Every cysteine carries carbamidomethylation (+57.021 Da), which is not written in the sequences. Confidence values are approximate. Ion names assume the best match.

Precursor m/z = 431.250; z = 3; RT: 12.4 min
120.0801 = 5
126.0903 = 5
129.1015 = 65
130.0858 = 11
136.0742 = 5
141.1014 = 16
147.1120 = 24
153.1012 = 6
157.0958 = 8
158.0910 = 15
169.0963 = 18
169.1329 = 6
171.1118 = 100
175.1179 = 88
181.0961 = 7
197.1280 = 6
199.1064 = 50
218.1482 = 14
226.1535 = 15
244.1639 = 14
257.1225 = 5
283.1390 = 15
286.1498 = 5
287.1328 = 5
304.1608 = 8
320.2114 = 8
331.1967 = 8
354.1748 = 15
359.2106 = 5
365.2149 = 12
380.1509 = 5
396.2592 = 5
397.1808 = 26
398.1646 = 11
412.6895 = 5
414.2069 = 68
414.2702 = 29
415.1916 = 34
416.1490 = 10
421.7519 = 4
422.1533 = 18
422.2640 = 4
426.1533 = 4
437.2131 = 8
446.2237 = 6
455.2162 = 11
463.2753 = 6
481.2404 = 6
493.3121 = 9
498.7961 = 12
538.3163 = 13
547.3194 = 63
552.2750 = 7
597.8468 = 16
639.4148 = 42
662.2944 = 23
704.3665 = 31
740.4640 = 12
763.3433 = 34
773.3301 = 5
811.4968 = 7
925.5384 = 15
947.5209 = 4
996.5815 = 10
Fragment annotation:
147.1120	y1
218.1482	y2
414.2702	y4
639.4148	y6
320.2114	y6^2+
740.4640	y7
811.4968	y8
925.5384	y9
463.2753	y9^2+
996.5815	y10
498.7961	y10^2+
547.3194	y11^2+
365.2149	y11^3+
597.8468	y12^2+
199.1064	b2
481.2404	b5
552.2750	b6
129.1015	y1-H2O
130.0858	y1-NH3
396.2592	y4-H2O
538.3163	y11-H2O^2+
181.0961	b2-H2O
171.1118	a2
141.1014	internal PA-CO
169.0963	internal PA
169.1329	internal PV-CO
197.1280	internal PV
226.1535	internal PK
257.1225	internal ANA
283.1390	internal PAN
287.1328	internal NAT
354.1748	internal PANA
493.3121	internal PKPVA
Candidate peptides: {"PTPANATPKPVAK": "high, 99%"}
Modified residues: none; Theoretical neutral mass: 1290.7296 Da; Share of listed intensity explained: 57%; Bonds covered: 10 of 12; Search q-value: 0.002; Protein match: Nucleolar protein dao-5 (dao-5, Q9XVS4); Precursor neutral mass: 1290.728 Da

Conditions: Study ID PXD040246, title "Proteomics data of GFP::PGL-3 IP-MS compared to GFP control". Organism of origin: Caenorhabditis elegans. Recorded for this sample: material: embryos; treatment: heat stress (26 °C); extract: GFP-Trap immunoprecipitation. Protease for the digest: trypsin. Recorded with HCD fragmentation (instrument: Orbitrap Exploris 480).